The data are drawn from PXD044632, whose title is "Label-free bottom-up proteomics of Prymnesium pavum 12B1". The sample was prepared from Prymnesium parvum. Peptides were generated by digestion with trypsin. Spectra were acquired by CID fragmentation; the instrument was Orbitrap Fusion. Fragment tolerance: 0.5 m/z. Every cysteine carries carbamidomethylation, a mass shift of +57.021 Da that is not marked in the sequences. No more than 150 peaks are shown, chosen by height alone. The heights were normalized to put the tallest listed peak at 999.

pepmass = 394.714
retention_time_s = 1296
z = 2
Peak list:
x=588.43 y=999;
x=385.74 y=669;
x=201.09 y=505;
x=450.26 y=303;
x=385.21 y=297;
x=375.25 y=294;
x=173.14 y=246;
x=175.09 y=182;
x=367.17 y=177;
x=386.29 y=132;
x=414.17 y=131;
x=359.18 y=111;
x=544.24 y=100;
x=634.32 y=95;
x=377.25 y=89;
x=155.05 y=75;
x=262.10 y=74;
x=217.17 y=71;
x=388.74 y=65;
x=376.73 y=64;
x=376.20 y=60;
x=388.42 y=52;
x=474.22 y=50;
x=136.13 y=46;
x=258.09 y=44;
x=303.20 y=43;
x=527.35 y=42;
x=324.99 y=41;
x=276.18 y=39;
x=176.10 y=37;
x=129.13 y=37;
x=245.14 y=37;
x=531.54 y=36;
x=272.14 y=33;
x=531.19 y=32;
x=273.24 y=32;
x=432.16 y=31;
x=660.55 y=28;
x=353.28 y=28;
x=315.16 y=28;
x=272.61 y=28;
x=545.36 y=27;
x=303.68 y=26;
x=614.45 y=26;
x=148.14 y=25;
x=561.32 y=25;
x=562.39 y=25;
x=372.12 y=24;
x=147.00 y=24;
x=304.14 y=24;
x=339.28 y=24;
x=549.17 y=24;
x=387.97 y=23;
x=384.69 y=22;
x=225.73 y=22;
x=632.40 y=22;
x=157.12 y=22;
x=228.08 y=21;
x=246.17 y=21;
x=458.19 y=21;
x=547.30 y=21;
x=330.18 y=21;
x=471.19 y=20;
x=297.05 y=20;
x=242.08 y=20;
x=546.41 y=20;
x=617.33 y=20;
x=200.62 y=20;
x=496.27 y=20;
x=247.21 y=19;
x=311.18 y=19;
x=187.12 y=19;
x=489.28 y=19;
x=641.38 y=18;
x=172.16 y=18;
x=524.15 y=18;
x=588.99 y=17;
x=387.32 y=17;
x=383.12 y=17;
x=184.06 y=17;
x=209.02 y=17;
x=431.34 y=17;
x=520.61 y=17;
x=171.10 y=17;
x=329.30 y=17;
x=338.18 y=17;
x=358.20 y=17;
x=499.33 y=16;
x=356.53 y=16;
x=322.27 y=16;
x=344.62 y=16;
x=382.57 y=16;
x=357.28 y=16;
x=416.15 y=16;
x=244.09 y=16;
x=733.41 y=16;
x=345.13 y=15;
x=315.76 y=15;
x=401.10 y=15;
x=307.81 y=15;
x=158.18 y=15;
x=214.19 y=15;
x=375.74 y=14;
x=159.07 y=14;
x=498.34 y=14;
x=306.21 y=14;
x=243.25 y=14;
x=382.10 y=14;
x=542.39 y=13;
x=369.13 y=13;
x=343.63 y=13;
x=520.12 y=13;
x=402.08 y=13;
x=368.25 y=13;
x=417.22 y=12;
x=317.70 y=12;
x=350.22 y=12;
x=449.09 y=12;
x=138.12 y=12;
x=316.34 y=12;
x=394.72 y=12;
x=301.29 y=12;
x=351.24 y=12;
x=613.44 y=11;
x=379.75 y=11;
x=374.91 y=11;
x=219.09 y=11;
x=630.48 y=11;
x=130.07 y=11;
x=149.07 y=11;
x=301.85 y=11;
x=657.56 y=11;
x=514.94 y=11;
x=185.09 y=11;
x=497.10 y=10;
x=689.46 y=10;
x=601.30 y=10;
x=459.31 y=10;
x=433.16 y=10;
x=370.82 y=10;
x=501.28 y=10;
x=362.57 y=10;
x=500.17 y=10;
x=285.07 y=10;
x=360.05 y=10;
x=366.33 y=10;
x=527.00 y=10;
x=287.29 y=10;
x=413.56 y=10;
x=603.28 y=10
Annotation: 175.09 y1 | 262.10 y2 | 375.25 y3 | 474.22 y4 | 588.43 y6 | 359.18 y7²⁺ | 201.09 b2 | 258.09 b3 | 315.16 b4 | 414.17 b5 | 527.35 b6 | 157.12 y1-H2O | 245.14 y2-NH3 | 297.05 b4-H2O | 173.14 a2 | 385.74 precursor-H2O²⁺
First choice: AEGGVLSR (0.99)
Elemental formula: C32H57N11O12; Share of listed intensity explained: 48%; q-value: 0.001; Protein: IFT81 calponin homology domain-containing protein (AB1Y20_018309, A0AB34JN06); Species: Prymnesium parvum